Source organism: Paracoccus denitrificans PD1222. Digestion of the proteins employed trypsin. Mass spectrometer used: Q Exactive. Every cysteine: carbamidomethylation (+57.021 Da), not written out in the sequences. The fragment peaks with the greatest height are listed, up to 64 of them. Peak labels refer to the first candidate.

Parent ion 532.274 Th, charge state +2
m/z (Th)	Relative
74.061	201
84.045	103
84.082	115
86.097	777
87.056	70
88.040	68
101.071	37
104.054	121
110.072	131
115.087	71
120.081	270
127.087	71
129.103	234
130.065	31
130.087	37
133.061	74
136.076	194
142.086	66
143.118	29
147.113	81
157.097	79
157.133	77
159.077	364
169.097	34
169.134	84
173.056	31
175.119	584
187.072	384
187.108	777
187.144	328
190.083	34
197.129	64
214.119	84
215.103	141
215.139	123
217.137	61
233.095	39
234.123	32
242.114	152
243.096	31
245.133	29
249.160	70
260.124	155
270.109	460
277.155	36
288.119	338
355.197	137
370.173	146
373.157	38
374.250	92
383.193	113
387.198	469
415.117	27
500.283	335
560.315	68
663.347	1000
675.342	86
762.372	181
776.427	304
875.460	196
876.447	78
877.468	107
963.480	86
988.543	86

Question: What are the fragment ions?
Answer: {"y1": 175.119, "y3": 387.198, "y4": 500.283, "y5": 663.347, "y6": 776.427, "b2": 187.072, "b3": 288.119, "y3-NH3": 370.173, "b3-H2O": 270.109, "b4-H2O": 383.193, "a1": 88.040, "a2": 159.077, "a3": 260.124, "int TL-CO": 187.144, "int TL-H2O": 197.129, "int TL": 215.139, "int LY-CO": 249.160, "int LY": 277.155, "immonium T": 74.061, "immonium L/I": 86.097, "immonium Y": 136.076}

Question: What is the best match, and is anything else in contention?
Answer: DATLYIPDR
Match probability: 0.99